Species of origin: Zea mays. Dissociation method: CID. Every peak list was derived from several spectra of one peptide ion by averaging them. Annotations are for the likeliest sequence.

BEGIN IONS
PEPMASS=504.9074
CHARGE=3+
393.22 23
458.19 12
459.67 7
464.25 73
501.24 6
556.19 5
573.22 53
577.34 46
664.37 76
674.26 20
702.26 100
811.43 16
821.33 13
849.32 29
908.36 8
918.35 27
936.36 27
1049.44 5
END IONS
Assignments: [(702.26, "b6"), (664.37, "y6"), (464.25, "y4"), (573.22, "b5"), (577.34, "y5"), (849.32, "b7"), (918.35, "b8-H2O"), (936.36, "b8"), (393.22, "y3"), (674.26, "a6"), (811.43, "y7"), (821.33, "a7"), (458.19, "b4"), (908.36, "a8"), (459.67, "b8-H2O²⁺"), (556.19, "b5-NH3"), (1049.44, "b9")]
What it could be:
#1 RGEDDEFSLAFAR (firm, 99%)
Mods: none | Share of listed intensity explained: 99% | Cleavages seen: 7 of 12